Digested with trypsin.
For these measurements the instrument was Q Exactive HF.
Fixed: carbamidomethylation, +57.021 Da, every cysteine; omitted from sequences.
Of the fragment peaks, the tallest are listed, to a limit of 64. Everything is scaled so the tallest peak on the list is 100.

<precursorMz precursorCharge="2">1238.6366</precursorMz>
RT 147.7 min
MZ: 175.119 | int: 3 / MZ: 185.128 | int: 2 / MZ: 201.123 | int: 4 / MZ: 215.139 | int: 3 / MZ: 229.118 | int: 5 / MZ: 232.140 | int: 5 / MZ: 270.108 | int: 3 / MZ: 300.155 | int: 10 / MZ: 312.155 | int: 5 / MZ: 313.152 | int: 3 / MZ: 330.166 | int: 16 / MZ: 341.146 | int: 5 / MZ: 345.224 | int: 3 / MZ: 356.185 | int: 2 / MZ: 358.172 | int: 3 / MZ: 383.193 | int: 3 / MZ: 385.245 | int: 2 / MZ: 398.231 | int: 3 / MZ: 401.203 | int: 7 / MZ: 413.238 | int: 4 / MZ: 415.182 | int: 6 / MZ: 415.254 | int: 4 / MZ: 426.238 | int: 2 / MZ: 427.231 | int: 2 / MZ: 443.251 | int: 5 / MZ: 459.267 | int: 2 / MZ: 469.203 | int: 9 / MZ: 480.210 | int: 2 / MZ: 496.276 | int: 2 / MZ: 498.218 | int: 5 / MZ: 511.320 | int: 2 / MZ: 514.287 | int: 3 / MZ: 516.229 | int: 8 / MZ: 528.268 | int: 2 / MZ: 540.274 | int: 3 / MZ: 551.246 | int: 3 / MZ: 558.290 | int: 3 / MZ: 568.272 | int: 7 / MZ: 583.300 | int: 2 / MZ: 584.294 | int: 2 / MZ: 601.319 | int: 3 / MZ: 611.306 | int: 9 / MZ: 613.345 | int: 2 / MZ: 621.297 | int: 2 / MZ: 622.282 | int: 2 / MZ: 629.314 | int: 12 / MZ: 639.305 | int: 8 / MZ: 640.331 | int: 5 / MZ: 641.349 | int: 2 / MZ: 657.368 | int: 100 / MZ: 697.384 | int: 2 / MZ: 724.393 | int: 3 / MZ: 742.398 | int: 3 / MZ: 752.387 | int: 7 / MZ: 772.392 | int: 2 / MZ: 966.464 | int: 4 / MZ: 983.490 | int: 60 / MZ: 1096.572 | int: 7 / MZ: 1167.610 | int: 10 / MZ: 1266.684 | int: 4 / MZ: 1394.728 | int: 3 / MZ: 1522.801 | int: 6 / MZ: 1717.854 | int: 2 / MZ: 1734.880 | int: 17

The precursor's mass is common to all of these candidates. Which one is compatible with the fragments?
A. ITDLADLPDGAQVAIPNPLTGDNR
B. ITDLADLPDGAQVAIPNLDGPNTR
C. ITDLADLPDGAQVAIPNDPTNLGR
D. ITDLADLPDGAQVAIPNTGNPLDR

Selected: C, ITDLADLPDGAQVAIPNDPTNLGR. In terms of matched b and y ions, the counts are 15 for A, 15 for B, 19 for C and 15 for D.

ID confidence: very high
Ions assigned:
175.119	y1
185.128	int. LA
201.123	int. DL-CO
215.139	b2
229.118	int. DL
232.140	y2
270.108	int. PDG
300.155	int. DLA
312.155	b3-H2O
313.152	int. PTN
330.166	b3
341.146	int. PDGA
345.224	y3
383.193	int. LPDG
401.203	int. TDLA
413.238	int. LADL
415.182	int. DLAD
415.254	a4
426.238	int. PTNL
443.251	b4
459.267	y4
469.203	int. PDGAQ
496.276	b5-H2O
514.287	b5
568.272	int. PDGAQV
601.319	a6
611.306	b6-H2O
629.314	b6
657.368	y6
724.393	b7-H2O
742.398	b7
772.392	y7
966.464	y9-NH3
983.490	y9
1096.572	y10
1167.610	y11
1266.684	y12
1394.728	y13
1522.801	y15
1717.854	y17-NH3
1734.880	y17